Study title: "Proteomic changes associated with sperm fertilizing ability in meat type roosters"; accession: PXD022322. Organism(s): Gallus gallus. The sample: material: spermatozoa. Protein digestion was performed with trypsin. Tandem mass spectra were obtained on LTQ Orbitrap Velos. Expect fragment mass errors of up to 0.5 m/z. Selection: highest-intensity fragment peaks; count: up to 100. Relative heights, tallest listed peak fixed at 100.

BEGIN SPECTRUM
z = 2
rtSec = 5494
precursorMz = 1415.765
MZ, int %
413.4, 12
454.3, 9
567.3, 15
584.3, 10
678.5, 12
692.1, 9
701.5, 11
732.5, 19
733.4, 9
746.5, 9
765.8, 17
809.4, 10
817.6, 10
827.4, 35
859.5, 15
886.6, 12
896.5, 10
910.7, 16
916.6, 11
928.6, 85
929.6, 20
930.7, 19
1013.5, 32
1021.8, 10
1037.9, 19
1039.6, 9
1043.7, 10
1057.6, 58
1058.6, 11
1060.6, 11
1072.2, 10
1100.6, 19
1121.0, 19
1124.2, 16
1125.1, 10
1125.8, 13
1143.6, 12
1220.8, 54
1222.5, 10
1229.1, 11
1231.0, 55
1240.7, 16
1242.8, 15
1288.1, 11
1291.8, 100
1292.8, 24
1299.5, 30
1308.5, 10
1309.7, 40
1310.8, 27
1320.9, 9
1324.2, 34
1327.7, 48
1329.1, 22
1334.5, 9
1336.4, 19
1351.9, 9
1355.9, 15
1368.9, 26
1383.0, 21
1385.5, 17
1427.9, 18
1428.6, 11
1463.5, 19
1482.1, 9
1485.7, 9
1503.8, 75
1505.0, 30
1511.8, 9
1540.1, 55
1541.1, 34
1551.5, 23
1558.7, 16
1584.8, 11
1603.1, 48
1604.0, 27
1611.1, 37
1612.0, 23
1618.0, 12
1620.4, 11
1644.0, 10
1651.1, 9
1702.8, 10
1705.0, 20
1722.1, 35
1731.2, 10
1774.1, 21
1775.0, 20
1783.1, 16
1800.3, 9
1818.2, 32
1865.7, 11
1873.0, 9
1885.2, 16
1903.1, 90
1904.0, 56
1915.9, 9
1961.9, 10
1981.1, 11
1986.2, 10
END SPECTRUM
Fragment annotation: {"y7": 732.5, "y9": 928.6, "y10": 1057.6, "y11": 1220.8, "y12": 1291.8, "y14": 1503.8, "y15": 1603.1, "y16": 1731.2, "y17": 1818.2, "y20^2+": 1124.2, "y22^2+": 1231.0, "b6": 584.3, "b8": 827.4, "b9": 1013.5, "b10": 1100.6, "b12": 1327.7, "b14": 1540.1, "b15": 1611.1, "b16": 1774.1, "b17": 1903.1, "y9-H2O": 910.7, "y10-H2O": 1039.6, "b6-NH3": 567.3, "b8-H2O": 809.4, "b12-H2O": 1309.7, "b17-H2O": 1885.2, "y7 isotope": 733.4, "y9 isotope": 929.6, "y10 isotope": 1058.6, "y12 isotope": 1292.8, "y14 isotope": 1505.0, "b14 isotope": 1541.1, "y15 isotope": 1604.0, "b15 isotope": 1612.0, "b16 isotope": 1775.0, "b17 isotope": 1904.0}
First choice: AIADNVKDWSKVVLAYEPVWAIGTGK (0.99)
Mods: none
Elemental formula: C132H204N32O37
Share of listed intensity explained: 58%
Bond coverage: 12 of 25
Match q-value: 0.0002
Protein's organism: Gallus gallus
Measured neutral mass: 2829.515 Da
Residues the ladder does not order: A1-D4, N5-V6, K7-D8, V13-L14, P18-V19, W20-K26